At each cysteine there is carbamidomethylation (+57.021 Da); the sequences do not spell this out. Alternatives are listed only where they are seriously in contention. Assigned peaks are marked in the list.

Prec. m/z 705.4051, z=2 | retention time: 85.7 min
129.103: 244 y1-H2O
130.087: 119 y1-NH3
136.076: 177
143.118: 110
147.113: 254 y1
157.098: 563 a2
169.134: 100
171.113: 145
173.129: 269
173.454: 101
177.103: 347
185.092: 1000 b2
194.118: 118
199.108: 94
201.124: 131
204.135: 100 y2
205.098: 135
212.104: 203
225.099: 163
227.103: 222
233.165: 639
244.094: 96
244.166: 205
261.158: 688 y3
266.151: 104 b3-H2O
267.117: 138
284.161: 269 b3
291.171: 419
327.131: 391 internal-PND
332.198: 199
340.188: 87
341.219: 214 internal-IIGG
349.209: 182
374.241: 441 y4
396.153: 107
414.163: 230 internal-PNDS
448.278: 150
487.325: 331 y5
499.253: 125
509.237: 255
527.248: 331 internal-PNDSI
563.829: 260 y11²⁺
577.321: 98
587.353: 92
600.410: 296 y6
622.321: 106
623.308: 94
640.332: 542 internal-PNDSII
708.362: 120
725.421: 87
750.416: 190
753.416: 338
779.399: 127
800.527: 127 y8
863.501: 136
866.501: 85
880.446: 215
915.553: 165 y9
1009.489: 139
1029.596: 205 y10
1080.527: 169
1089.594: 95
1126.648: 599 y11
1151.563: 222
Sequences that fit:
* SPVPNDSIIIIGGK: 0.99
Elemental formula: C63H108N16O20
Calculated mass: 1408.7926 Da
Error: +2.2 ppm
Matched intensity: 51%
Backbone bonds with an ion: 11 of 13
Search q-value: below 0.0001
Source protein: Phosphoribosylformylglycinamidine synthase (purL, D5RA32)
Location: 442-455
Observed mass: 1408.796 Da
Order not fixed by the main ion series: S1-P2, S7-I8
Probably co-isolated: LFAAETAMEVTTK (2+), giving 332.20 -> b3; 349.21 -> y3; 448.28 -> y4; 577.32 -> y5; 708.36 -> y6; 779.40 -> y7; 880.45 -> y8; 1009.49 -> y9; 1080.53 -> y10; 1151.56 -> y11

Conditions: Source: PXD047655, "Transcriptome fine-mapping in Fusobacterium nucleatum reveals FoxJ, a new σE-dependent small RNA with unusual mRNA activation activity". Origin (species): Fusobacterium nucleatum subsp. nucleatum ATCC 23726. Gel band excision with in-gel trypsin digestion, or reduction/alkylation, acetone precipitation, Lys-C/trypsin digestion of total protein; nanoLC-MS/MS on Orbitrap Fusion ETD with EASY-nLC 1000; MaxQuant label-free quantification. Sample conditions: strain: ATCC 23726; material: cells; genome: NZ_CP028109.1. Proteins were cut into peptides with trypsin. Acquired on Orbitrap Fusion with HCD.